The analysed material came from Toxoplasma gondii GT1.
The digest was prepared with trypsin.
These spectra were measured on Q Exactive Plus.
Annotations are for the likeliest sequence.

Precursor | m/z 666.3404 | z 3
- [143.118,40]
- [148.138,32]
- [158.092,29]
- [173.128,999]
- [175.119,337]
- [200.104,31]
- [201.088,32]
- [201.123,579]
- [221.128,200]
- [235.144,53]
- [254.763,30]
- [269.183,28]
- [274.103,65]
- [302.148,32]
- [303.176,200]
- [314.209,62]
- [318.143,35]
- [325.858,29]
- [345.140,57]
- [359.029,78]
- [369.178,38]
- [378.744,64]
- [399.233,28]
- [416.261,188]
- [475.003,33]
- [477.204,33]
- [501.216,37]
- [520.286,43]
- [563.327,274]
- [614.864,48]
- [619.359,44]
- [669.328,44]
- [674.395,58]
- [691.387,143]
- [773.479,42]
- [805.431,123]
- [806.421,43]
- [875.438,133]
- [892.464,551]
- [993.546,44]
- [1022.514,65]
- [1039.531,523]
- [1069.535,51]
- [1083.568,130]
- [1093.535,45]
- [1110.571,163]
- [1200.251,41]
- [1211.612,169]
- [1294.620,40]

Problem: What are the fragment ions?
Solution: y1 175.119; y2 303.176; y3 416.261; y4 563.327; y5 691.387; y6 805.431; y7 892.464; y8 1039.531; y9 1110.571; y10 1211.612; b2 201.123; b3 314.209; y1-NH3 158.092; y3-NH3 399.233; y7-NH3 875.438; y8-NH3 1022.514; y9-NH3 1093.535; a2 173.128; int. AQ 200.104; int. EA 201.088; int. SGE 274.103; int. SGEA 345.140

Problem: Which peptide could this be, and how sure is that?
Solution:
1. SILSGEAQTAFSNQFLQR - 0.99

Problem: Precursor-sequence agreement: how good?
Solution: Error in ppm: -1.0 (calculated m/z 666.3411).

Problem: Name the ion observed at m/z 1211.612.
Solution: The peak at m/z 1211.612 is the ion y10, which here means the last 10 residues (TAFSNQFLQR), charge 1+.